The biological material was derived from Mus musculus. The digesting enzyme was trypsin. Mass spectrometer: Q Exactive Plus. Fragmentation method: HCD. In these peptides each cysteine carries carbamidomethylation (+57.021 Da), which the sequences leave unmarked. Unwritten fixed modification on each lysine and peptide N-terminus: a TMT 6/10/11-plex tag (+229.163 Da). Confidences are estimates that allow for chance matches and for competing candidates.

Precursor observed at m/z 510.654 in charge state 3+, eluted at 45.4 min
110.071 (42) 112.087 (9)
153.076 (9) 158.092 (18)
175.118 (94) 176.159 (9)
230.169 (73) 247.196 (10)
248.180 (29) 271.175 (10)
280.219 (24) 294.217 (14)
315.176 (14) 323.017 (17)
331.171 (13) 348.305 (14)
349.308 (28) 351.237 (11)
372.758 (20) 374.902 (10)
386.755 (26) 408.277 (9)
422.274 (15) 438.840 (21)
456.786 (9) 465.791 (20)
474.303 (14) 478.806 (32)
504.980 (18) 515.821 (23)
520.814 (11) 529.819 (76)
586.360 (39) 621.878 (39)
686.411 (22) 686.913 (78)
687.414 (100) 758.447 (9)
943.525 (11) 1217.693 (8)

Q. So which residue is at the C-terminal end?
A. R = arginine.

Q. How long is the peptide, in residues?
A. Residues: 10.

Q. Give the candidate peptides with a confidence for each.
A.
1. KNAASQLAIR - almost certain

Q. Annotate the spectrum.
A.
  175.118 y1
  687.414 y6
  758.447 y7
  943.525 y9
  294.217 b1++
  351.237 b2++
  386.755 b3++
  422.274 b4++
  465.791 b5++
  529.819 b6++
  586.360 b7++
  621.878 b8++
  158.092 y1-NH3
  271.175 y2-NH3
  456.786 b5-H2O++
  520.814 b6-H2O++
  504.980 p-NH3+++
  112.087 imm(R-NH3)
  230.169 cleaved tag